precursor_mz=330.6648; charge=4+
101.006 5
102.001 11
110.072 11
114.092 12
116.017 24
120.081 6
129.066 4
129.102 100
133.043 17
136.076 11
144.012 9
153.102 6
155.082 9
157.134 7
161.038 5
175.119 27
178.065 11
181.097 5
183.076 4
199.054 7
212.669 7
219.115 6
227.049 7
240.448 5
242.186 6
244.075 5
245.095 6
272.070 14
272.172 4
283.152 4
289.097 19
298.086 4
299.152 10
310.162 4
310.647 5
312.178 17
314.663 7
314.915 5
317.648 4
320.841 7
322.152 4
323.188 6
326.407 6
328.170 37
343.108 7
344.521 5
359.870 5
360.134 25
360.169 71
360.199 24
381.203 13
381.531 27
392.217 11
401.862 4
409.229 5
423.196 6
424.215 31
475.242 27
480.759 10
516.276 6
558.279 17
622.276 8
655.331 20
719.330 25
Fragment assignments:
110.072: imm(H)
133.043: a1
136.076: imm(Y)
175.119: y1
240.448: y5+++
242.186: internal LK
245.095: internal PM[Oxidation]
272.070: b2-NH3
289.097: b2
312.178: y2
314.663: precursor-CH4SO++++
314.915: precursor-CH4SO++++ M+1
320.841: y7+++
326.407: precursor-NH3++++
328.170: y5-CH4SO++
343.108: b3-NH3
344.521: y8+++
360.134: b3
360.169: y5++
392.217: y6-CH4SO++
424.215: y6++
475.242: y3
480.759: y7++
516.276: y8++
558.279: y4-CH4SO
622.276: y4
655.331: y5-CH4SO
719.330: y5
Proposed peptide: C[Carbamidomethyl]QALKPM[Oxidation]YHR
Confidence: 99%
Lower-ranked matches: none
Modified residues: carbamidomethylation on C1 and oxidation on M7; Calculated mass: 1318.6274 Da; Error: +2.0 ppm; Matched intensity: 55%; Protein: Forkhead box protein F2 (FOXF2, Q12947); Neutral mass: 1318.630 Da

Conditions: Source organism: Homo sapiens. Sample details: strain: U2OS; material: cells; method: Q Exactive HF; fraction: F5. Digest: trypsin. Dissociation method: HCD.